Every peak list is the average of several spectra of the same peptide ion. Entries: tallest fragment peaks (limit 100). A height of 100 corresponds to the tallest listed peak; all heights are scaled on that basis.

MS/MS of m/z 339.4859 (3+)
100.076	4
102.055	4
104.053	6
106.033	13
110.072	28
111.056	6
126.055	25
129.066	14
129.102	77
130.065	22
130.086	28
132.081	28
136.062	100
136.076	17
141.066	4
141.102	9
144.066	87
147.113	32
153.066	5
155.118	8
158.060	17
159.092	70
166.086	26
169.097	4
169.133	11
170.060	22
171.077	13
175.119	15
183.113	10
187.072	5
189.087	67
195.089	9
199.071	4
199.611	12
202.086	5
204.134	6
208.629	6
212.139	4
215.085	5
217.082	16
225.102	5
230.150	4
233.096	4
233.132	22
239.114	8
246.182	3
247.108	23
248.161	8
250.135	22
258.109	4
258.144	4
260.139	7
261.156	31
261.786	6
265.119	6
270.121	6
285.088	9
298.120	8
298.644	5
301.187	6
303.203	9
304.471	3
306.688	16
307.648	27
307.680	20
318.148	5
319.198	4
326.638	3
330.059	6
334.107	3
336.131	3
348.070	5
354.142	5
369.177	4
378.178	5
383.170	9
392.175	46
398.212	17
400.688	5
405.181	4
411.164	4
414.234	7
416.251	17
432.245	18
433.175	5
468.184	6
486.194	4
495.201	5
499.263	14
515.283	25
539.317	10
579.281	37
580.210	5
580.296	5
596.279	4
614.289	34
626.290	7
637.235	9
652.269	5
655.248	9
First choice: DTWDTHGGK [0.99]
Modified residues: none; Share of listed intensity explained: 38%; Protein match: Pyruvate formate-lyase 1-activating enzyme (pflA, P0A9N4); Organism: Escherichia coli; Order taken from the database: D1-T2
Marked peaks: 129.102 y1-H2O | 159.092 imm. W | 189.087 a2 | 392.175 y7-NH3++ | 614.289 y6 | 147.113 y1 | 261.156 y3 | 130.086 y1-NH3 | 110.072 imm. H | 307.648 y6++ | 250.135 y5++ | 398.212 y4 | 217.082 b2 | 499.263 y5 | 199.611 y4++ | 204.134 y2 | 400.688 y7++ | 354.142 int DTH | 298.644 y6-H2O++ | 596.279 y6-H2O | 411.164 int DTHG | 199.071 b2-H2O | 336.131 int DTH-H2O

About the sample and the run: Organism: Escherichia coli. Ions fragmented via HCD.